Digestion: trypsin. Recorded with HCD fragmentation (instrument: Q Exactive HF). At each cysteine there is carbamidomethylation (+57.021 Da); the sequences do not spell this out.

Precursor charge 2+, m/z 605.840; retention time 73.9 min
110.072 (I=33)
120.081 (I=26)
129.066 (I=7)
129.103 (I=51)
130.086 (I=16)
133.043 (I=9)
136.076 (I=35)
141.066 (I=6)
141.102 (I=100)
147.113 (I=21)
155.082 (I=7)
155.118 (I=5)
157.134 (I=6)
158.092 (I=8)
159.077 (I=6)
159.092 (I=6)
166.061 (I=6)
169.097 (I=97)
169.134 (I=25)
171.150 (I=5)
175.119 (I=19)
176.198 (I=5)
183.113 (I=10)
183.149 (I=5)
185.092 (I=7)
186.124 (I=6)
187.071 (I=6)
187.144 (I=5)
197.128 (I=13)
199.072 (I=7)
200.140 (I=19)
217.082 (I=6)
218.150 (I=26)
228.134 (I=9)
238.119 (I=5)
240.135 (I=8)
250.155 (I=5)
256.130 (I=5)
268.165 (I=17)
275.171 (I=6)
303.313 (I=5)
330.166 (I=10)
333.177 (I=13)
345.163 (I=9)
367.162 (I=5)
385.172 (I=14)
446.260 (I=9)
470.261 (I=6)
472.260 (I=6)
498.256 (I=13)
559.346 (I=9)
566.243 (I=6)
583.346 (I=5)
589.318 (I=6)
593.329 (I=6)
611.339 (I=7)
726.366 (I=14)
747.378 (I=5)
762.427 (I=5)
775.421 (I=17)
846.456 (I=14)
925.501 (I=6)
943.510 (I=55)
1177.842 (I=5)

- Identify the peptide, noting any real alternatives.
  {"APVPASELLDAK": "confident"}

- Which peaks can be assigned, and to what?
  y1-H2O at 129.10, y1-NH3 at 130.09, int. AS-H2O at 141.07, a2 at 141.10, y1 at 147.11, int. AS at 159.08, b2 at 169.10, int. PV-CO at 169.13, int. DA at 187.07, int. PV at 197.13, int. SE-H2O at 199.07, y2-H2O at 200.14, int. SE at 217.08, y2 at 218.15, int. PAS-H2O at 238.12, b3-H2O at 250.16, int. PAS at 256.13, b3 at 268.17, int. SEL at 330.17, y3 at 333.18, int. PASE at 385.17, y4 at 446.26, y9++ at 472.26, int. PASEL at 498.26, y5 at 559.35, int. PASELL at 611.34, y7 at 775.42, y8 at 846.46, y9-H2O at 925.50, y9 at 943.51

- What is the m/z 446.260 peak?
  The ion observed at m/z 446.260 is y4. It represents the last 4 residues (LDAK), charge 1+.

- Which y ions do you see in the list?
  y1, y2, y3, y4, y5, y7, y8 and y9.

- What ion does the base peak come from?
  The peak at m/z 141.102 comes from a2, that is, the first 2 residues (AP), charge 1+, minus CO.